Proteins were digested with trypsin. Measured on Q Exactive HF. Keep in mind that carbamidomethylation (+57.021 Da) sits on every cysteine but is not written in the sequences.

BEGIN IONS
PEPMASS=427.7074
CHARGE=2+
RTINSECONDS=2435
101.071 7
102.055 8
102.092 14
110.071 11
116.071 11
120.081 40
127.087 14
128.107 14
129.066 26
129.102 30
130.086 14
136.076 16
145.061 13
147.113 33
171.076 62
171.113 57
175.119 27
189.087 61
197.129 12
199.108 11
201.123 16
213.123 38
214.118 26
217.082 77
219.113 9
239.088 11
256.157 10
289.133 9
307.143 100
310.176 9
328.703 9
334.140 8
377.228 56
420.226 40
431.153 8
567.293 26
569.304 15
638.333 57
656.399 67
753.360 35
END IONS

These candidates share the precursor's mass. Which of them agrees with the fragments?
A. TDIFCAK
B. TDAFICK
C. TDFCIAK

Result: B, TDAFICK.

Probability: 99%
Fragment matches:
| m/z | ion |
|---|---|
| 120.081 | Imm-F |
| 129.102 | y_1-H2O |
| 130.086 | y_1-NH3 |
| 147.113 | y_1 |
| 189.087 | a_2 |
| 217.082 | b_2 |
| 219.113 | AF internal |
| 289.133 | y_2-H2O |
| 307.143 | y_2 |
| 334.140 | DAF internal |
| 420.226 | y_3 |
| 567.293 | y_4 |
| 638.333 | y_5 |
| 753.360 | y_6 |